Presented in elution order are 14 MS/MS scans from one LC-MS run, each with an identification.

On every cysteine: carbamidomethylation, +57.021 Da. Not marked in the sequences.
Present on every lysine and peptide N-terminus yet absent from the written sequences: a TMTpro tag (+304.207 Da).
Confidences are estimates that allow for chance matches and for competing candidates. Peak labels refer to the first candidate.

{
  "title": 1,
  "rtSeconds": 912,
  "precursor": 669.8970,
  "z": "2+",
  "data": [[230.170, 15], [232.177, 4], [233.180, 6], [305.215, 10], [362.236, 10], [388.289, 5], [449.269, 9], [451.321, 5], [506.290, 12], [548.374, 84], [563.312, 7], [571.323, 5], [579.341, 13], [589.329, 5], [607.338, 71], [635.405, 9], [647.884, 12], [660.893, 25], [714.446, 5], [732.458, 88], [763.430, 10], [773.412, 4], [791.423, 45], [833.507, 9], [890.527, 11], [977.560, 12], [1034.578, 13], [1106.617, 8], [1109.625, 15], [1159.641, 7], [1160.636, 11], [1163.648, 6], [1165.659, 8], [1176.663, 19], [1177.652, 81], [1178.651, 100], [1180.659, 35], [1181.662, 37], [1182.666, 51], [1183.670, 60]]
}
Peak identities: y4+ at 732.458, y2+ at 548.374, b4+ at 607.338, b6+ at 791.423, parent-H2O++ at 660.893, a4+ at 579.341, y7+ at 977.560, b3+ at 506.290, y6+ at 890.527, b1+ at 362.236, tag ion at 305.215, a6+ at 763.430, y5+ at 833.507, y3+ at 635.405, b2+ at 449.269, y1+ at 451.321, b4-H2O+ at 589.329, y4-H2O+ at 714.446, b6-H2O+ at 773.412
Top candidate: GSGTPSPK
Estimated confidence: confident, 99%
Next best: none found
PTMs: only the fixed ones
Chemical formula: C46[13C]14H101N11[15N]4O18
Monoisotopic mass: 1337.7800 Da
Precursor mass error: -0.4 ppm
Organism: Mus musculus

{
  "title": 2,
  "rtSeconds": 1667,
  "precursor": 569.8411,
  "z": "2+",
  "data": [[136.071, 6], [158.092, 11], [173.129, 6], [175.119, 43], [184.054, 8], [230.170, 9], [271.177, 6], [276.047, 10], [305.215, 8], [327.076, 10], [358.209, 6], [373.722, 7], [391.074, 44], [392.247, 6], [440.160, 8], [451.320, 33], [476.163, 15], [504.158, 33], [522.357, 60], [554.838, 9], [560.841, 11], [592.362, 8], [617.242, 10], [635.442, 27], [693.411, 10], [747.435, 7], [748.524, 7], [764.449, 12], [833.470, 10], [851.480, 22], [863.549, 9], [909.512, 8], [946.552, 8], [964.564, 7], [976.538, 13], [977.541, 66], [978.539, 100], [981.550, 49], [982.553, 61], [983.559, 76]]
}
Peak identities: y1+ at 175.119, b6+ at 851.480, y1-NH3+ at 158.092, parent-H2O++ at 560.841, b4+ at 693.411, b6-H2O+ at 833.470, b7-H2O+ at 946.552, tag ion at 305.215, b7+ at 964.564, y7+ at 747.435, b1+ at 392.247, y2-NH3+ at 271.177
Top candidate: SSTIGTLR
Estimated confidence: fairly confident, 95%
Next best: none found
PTMs: only the fixed ones
Chemical formula: C42[13C]7H88N12[15N]2O16
Monoisotopic mass: 1137.6678 Da
Precursor mass error: -0.2 ppm
Organism: Mus musculus

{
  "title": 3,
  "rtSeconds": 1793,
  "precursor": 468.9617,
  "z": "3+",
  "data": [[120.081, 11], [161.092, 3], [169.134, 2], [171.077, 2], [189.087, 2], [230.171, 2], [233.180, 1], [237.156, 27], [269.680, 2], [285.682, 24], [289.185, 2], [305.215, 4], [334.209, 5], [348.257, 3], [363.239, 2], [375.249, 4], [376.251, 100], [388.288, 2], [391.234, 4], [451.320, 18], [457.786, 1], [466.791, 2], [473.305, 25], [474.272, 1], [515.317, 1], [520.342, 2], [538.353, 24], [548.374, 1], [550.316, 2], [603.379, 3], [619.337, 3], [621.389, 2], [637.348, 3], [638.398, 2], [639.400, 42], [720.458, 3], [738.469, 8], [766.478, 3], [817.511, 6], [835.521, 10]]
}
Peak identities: b1+ at 376.251, y3+ at 639.400, b2+ at 473.305, y2+ at 538.353, y1+ at 451.320, y5+ at 835.521, y4+ at 738.469, y5-H2O+ at 817.511, PPPV internal at 391.234, tag ion at 305.215, b5+ at 766.478, TS-CO internal at 161.092, y4-H2O+ at 720.458, a1+ at 348.257, y3-H2O+ at 621.389, y6++ at 466.791, TS internal at 189.087, TS-H2O internal at 171.077, y2-H2O+ at 520.342, y2++ at 269.680, y7++ at 515.317, y6-H2O++ at 457.786
Top candidate: APPPVTSK
Estimated confidence: confident, 99%
Next best: none found
PTMs: only the fixed ones
Chemical formula: C52[13C]14H111N11[15N]4O17
Monoisotopic mass: 1403.8633 Da
Precursor mass error: -0.1 ppm
Organism: Mus musculus

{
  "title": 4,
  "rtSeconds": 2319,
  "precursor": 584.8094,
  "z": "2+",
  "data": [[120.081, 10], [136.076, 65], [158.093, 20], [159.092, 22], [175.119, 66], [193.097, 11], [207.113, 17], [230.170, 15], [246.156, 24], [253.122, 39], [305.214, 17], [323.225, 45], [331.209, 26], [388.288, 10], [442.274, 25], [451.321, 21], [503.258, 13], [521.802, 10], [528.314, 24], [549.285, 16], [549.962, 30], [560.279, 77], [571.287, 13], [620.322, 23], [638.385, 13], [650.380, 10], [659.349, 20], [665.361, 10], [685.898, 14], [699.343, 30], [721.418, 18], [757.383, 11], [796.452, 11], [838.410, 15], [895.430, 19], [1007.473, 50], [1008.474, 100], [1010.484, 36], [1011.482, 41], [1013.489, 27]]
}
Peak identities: y1+ at 175.119, y3+ at 331.209, imm. W at 159.092, y1-NH3+ at 158.093, b5+ at 895.430, tag ion at 305.214, b4+ at 838.410
Top candidate: MSWEGVR
Estimated confidence: fairly confident, 90%
Next best: none found
PTMs: only the fixed ones
Chemical formula: C45[13C]7H82N12[15N]2O14S
Monoisotopic mass: 1167.6031 Da
Precursor mass error: +1.0 ppm
Organism: Mus musculus

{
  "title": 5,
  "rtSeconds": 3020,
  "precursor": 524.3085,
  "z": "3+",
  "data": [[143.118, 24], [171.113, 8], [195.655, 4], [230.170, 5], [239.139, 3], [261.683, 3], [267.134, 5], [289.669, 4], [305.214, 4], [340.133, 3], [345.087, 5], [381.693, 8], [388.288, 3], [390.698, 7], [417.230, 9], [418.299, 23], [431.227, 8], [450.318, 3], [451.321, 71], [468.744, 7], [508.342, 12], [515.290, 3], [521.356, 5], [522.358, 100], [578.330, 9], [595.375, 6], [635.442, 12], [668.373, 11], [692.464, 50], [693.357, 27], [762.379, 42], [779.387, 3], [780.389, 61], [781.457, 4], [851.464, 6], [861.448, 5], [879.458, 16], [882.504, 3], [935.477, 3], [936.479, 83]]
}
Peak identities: y2+ at 522.358, b6+ at 936.479, y1+ at 451.321, b4+ at 780.389, y4+ at 692.464, b4-H2O+ at 762.379, b3+ at 693.357, GL-CO internal at 143.118, b1+ at 418.299, b5+ at 879.458, y3+ at 635.442, b2+ at 578.330, GL internal at 171.113, a5+ at 851.464, b5-H2O+ at 861.448, tag ion at 305.214, y2++ at 261.683
Top candidate: ICDSVGLAK
Estimated confidence: confident, 99%
Next best: none found
PTMs: only the fixed ones
Chemical formula: C56[13C]14H121N13[15N]4O20S
Monoisotopic mass: 1569.9046 Da
Precursor mass error: -0.6 ppm
Organism: Mus musculus

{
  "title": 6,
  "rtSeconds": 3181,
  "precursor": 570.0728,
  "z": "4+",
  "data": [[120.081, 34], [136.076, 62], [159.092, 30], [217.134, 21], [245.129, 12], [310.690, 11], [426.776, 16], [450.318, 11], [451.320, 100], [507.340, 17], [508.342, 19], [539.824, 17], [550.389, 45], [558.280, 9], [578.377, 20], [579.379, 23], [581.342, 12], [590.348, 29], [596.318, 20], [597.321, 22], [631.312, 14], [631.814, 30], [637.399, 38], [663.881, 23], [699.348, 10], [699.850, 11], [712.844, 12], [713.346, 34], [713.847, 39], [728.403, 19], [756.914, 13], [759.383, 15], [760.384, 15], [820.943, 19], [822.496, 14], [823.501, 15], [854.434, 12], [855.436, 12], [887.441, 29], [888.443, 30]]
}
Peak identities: y1+ at 451.320, y2+ at 637.399, imm. F at 120.081, imm. W at 159.092, b5++ at 590.348, b6++ at 663.881, b7++ at 728.403, b9++ at 820.943, b4++ at 539.824, b2++ at 426.776, b8++ at 756.914, b5-H2O++ at 581.342, y2-NH3++ at 310.690
Top candidate: DKPETFEGQWK
Estimated confidence: confident, 99%
Next best: none found
PTMs: only the fixed ones
Chemical formula: C86[13C]21H164N18[15N]6O29
Monoisotopic mass: 2276.2623 Da
Precursor mass error: -0.1 ppm
Organism: Mus musculus

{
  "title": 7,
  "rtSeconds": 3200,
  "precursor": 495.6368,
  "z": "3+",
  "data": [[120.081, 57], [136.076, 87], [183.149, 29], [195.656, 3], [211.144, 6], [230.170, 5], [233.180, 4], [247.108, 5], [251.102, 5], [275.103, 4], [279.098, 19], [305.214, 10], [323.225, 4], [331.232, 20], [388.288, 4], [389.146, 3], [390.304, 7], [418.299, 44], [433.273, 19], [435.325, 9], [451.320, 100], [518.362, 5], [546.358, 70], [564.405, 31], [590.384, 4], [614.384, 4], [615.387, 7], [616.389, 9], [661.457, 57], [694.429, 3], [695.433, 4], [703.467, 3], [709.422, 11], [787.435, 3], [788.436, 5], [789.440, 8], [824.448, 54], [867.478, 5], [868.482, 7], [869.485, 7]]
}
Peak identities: y1+ at 451.320, imm. Y at 136.076, b2+ at 546.358, y3+ at 661.457, b4+ at 824.448, b1+ at 418.299, y2+ at 564.405, PI-CO internal at 183.149, y3++ at 331.232, YD internal at 279.098, b3+ at 709.422, tag ion at 305.214, a1+ at 390.304, PI internal at 211.144, YD-CO internal at 251.102, a2+ at 518.362
Top candidate: IQYDPIK
Estimated confidence: confident, 99%
Next best: none found
PTMs: only the fixed ones
Chemical formula: C57[13C]14H115N11[15N]4O18
Monoisotopic mass: 1483.8896 Da
Precursor mass error: -0.7 ppm
Organism: Mus musculus

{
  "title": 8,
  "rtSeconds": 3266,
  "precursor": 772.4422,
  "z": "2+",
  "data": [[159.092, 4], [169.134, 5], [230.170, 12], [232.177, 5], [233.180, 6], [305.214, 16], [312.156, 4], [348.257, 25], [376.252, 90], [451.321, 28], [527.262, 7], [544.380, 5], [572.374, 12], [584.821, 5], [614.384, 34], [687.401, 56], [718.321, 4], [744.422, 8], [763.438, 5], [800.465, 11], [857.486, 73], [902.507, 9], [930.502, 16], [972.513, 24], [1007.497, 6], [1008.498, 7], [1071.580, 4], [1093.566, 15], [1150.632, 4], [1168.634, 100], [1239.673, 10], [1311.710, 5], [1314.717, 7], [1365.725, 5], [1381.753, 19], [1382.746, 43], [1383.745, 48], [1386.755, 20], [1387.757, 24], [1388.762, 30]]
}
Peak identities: y7+ at 1168.634, b1+ at 376.252, y4+ at 857.486, b4+ at 687.401, y2+ at 614.384, y1+ at 451.321, a1+ at 348.257, y5+ at 972.513, tag ion at 305.214, b6+ at 930.502, b7+ at 1093.566, b3+ at 572.374, y3+ at 800.465, a6+ at 902.507, b5+ at 744.422, y7++ at 584.821, parent-H2O++ at 763.438, a3+ at 544.380, PVD internal at 312.156, y6+ at 1071.580, PVDGWY internal at 718.321, y7-H2O+ at 1150.632, imm. W at 159.092
Top candidate: APVDGWYK
Estimated confidence: confident, 99%
Next best: none found
PTMs: only the fixed ones
Chemical formula: C61[13C]14H112N12[15N]4O18
Monoisotopic mass: 1542.8692 Da
Precursor mass error: +0.4 ppm
Organism: Mus musculus

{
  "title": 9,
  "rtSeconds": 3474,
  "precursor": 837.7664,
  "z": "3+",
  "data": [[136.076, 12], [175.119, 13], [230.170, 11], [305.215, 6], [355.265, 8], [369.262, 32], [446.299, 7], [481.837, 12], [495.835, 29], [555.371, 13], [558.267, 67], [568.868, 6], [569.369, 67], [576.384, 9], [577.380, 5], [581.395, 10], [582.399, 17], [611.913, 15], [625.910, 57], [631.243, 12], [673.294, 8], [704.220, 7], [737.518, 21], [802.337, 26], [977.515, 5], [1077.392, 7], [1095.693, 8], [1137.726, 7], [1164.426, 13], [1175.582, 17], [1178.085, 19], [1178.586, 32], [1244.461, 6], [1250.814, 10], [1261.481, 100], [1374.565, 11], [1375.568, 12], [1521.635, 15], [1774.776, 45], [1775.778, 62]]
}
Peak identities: y10+ at 1261.481, y4+ at 558.267, b5++ at 569.369, y15+ iso1 at 1775.778, b6++ at 625.910, y15+ at 1774.776, b1++ at 369.262, b4++ at 495.835, y6+ at 802.337, b1+ at 737.518, y12+ at 1521.635, y9+ at 1164.426, y1+ at 175.119, imm. Y at 136.076, y11+ iso1 at 1375.568, y10++ at 631.243, y11+ at 1374.565, b6+ at 1250.814, y5+ at 673.294, b3++ at 446.299, PSCDED internal at 704.220, b5+ at 1137.726, y8+ at 1077.392, tag ion at 305.215, y10-NH3+ at 1244.461, b12++ at 977.515
Top candidate: KPGVFIPSCDEDGYYR
Estimated confidence: confident, 99%
Next best: none found
PTMs: only the fixed ones
Chemical formula: C101[13C]14H173N23[15N]4O33S
Monoisotopic mass: 2510.2761 Da
Precursor mass error: +0.5 ppm
Organism: Mus musculus

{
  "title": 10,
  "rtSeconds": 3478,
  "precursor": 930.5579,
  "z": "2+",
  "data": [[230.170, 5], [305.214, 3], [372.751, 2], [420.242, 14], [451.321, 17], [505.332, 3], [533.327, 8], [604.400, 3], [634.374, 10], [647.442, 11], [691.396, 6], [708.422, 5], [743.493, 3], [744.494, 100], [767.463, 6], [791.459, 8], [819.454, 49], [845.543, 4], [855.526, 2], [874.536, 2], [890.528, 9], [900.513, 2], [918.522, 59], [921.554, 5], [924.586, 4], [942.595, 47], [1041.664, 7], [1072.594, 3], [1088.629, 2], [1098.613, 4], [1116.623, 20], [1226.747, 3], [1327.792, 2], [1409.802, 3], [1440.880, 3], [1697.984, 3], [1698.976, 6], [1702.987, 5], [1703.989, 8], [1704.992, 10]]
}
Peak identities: y4+ at 744.494, b6+ at 918.522, b5+ at 819.454, y6+ at 942.595, b8+ at 1116.623, y1+ at 451.321, b1+ at 420.242, y3+ at 647.442, b3+ at 634.374, a6+ at 890.528, a5+ at 791.459, b2+ at 533.327, y7+ at 1041.664, b4+ at 691.396, parent-H2O++ at 921.554, y5+ at 845.543, y6-H2O+ at 924.586, b8-H2O+ at 1098.613, y9+ at 1226.747, b11+ at 1409.802, a2+ at 505.332, tag ion at 305.214, y11+ at 1440.880, a8+ at 1088.629, y10+ at 1327.792, b6-H2O+ at 900.513
Top candidate: DLTGQVPTPPVK
Estimated confidence: confident, 99%
Next best: none found
PTMs: only the fixed ones
Chemical formula: C72[13C]14H144N16[15N]4O24
Monoisotopic mass: 1859.1013 Da
Precursor mass error: -0.1 ppm
Organism: Mus musculus

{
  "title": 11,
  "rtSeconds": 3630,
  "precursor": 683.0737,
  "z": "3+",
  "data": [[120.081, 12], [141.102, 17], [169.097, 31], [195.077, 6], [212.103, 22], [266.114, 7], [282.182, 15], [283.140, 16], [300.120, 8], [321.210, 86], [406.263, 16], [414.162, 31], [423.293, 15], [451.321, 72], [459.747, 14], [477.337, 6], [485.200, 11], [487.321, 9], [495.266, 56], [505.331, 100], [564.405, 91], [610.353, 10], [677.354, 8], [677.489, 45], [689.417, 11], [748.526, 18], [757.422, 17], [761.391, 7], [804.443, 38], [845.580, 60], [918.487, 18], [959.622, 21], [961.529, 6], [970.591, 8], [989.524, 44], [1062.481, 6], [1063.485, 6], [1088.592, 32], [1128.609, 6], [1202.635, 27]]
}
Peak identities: b2+ at 505.331, y2+ at 564.405, y1+ at 451.321, y5+ at 845.580, y3+ at 677.489, b7+ at 989.524, b5+ at 804.443, b8+ at 1088.592, PSDN internal at 414.162, PA internal at 169.097, b9+ at 1202.635, NP internal at 212.103, y6+ at 959.622, y4+ at 748.526, b6+ at 918.487, PA-CO internal at 141.102, b1+ at 406.263, NPA internal at 283.140, y5++ at 423.293, PAI internal at 282.182, b4+ at 689.417, PSDNA internal at 485.200, b2-H2O+ at 487.321, PSD internal at 300.120, a2+ at 477.337, a7+ at 961.529
Top candidate: TVPSDNAVNPAILK
Estimated confidence: confident, 99%
Next best: none found
PTMs: only the fixed ones
Chemical formula: C79[13C]14H157N19[15N]4O27
Monoisotopic mass: 2046.1970 Da
Precursor mass error: +1.1 ppm
Organism: Mus musculus

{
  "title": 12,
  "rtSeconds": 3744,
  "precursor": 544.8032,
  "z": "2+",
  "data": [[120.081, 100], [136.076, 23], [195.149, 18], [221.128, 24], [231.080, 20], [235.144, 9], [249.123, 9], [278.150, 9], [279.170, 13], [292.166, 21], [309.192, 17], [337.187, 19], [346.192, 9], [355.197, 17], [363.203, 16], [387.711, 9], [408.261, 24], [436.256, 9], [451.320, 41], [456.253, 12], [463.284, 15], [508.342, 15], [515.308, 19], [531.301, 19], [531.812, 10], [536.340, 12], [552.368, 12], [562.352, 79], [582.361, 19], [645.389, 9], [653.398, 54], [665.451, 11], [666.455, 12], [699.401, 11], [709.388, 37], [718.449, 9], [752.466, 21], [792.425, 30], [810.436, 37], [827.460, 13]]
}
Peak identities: imm. F at 120.081, b3+ at 562.352, b4+ at 709.388, b5+ at 810.436, b5-H2O+ at 792.425, b2+ at 463.284, y2+ at 279.170, b4-CH4SO+ at 645.389
Top candidate: GTVM(+15.99)TFL
Estimated confidence: confident, 98%
Next best: none found
PTMs: oxidation on M4
Chemical formula: C43[13C]7H82N8[15N]2O14S
Monoisotopic mass: 1087.5908 Da
Precursor mass error: +0.9 ppm
Organism: Mus musculus

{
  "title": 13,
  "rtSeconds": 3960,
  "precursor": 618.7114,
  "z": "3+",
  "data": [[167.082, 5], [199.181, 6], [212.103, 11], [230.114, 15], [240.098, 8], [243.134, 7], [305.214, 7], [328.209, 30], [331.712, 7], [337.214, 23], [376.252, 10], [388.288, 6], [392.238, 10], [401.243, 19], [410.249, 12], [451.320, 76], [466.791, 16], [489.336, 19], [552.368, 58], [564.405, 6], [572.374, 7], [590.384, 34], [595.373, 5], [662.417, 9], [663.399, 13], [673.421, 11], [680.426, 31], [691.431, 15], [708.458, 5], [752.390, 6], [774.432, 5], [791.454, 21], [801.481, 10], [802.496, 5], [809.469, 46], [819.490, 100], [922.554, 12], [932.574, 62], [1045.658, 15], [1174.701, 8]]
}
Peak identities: b5+ at 819.490, y1+ at 451.320, b6+ at 932.574, y2+ at 552.368, y4+ at 809.469, b3+ at 590.384, y3+ at 680.426, y4-H2O+ at 791.454, b2+ at 489.336, b4+ at 691.431, b7+ at 1045.658, TQ internal at 230.114, y3-NH3+ at 663.399, y5+ at 922.554, TQ-H2O internal at 212.103, b4-H2O+ at 673.421, b1+ at 376.252, b5-H2O+ at 801.481, y3-H2O+ at 662.417, b8+ at 1174.701, tag ion at 305.214, y3-H2O++ at 331.712, b3-H2O+ at 572.374, IE internal at 243.134
Top candidate: ALTTQLIEQTK
Estimated confidence: confident, 99%
Next best: none found
PTMs: only the fixed ones
Chemical formula: C70[13C]14H146N16[15N]4O25
Monoisotopic mass: 1853.1119 Da
Precursor mass error: +0.2 ppm
Organism: Mus musculus

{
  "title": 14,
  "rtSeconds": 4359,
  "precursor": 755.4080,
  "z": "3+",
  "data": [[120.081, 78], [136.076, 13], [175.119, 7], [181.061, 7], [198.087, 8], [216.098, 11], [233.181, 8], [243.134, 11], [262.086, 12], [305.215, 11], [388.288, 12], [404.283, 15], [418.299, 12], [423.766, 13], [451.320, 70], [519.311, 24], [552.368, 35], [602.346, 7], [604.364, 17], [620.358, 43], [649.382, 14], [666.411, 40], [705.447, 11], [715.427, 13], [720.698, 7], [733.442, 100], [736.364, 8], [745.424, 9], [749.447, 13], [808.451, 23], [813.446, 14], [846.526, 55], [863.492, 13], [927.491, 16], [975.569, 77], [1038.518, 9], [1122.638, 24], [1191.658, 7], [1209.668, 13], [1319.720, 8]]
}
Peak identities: b4+ at 733.442, imm. F at 120.081, b6+ at 975.569, y1+ at 451.320, b5+ at 846.526, b3+ at 620.358, y3+ at 666.411, y2+ at 552.368, b2+ at 519.311, b7+ at 1122.638, y5+ at 927.491, b1+ at 404.283, y4+ at 813.446, y3-NH3+ at 649.382, b4-H2O+ at 715.427, y4-CH4SO+ at 749.447, y5-CH4SO+ at 863.492, b8+ at 1209.668, NM(+15.99) internal at 262.086, tag ion at 305.215, LE internal at 243.134, SQ internal at 216.098, a4+ at 705.447, y6-NH3+ at 1038.518, b9-H2O+ at 1319.720, SQ-H2O internal at 198.087, b3-H2O+ at 602.346, b8-H2O+ at 1191.658
Top candidate: VDTILEFSQNM(+15.99)NTK
Estimated confidence: confident, 99%
Next best: none found
PTMs: oxidation on M11
Chemical formula: C86[13C]14H164N20[15N]4O32S
Monoisotopic mass: 2263.2015 Da
Precursor mass error: +0.3 ppm
Organism: Mus musculus

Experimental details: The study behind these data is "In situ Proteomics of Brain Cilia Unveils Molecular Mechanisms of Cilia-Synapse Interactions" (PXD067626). Sample from Mus musculus. Recorded for this sample: extract: streptavidin-enriched biotinylated proteins; fraction: fraction 7. The protease used was trypsin. How were the ions fragmented? By HCD.